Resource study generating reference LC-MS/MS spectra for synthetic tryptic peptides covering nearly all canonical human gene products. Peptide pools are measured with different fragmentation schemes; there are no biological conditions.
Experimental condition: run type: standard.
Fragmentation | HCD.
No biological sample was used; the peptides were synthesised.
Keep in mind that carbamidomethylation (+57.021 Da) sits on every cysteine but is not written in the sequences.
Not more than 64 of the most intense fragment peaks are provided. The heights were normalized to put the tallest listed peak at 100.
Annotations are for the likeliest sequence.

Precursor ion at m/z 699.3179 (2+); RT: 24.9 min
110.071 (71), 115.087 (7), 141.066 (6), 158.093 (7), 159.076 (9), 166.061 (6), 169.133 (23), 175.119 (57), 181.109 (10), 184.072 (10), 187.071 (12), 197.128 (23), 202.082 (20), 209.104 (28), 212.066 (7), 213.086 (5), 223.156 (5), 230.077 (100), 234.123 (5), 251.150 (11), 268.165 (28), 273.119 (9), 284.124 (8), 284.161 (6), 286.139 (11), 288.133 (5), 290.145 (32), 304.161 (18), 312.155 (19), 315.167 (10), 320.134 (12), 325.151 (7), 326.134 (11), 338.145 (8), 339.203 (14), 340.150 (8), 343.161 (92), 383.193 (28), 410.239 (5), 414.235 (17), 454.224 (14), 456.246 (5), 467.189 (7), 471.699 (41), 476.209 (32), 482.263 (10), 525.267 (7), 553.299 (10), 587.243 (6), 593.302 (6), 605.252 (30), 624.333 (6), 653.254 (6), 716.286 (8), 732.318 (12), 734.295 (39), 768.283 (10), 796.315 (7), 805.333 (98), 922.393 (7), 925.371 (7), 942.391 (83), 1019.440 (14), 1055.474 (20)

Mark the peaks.
110.071: imm H
158.093: y1-NH3
159.076: internal-EG-CO
175.119: y1
181.109: internal-HA-CO
187.071: internal-EG
202.082: a2
209.104: internal-HA
212.066: b2-H2O
223.156: internal-IH-CO
230.077: b2
251.150: internal-IH
273.119: y2-NH3
290.145: y2
315.167: a3
320.134: internal-HAE-H2O
325.151: b3-H2O
326.134: b3-NH3
338.145: internal-HAE
343.161: b3
456.246: b4
467.189: internal-HAEE
471.699: y8(2+)
476.209: y4
587.243: y5-H2O
593.302: b5
605.252: y5
716.286: y6-H2O
734.295: y6
805.333: y7
925.371: y8-NH3
942.391: y8
1055.474: y9

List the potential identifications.
1. NDLIHAEEGEDR (very high, 99%)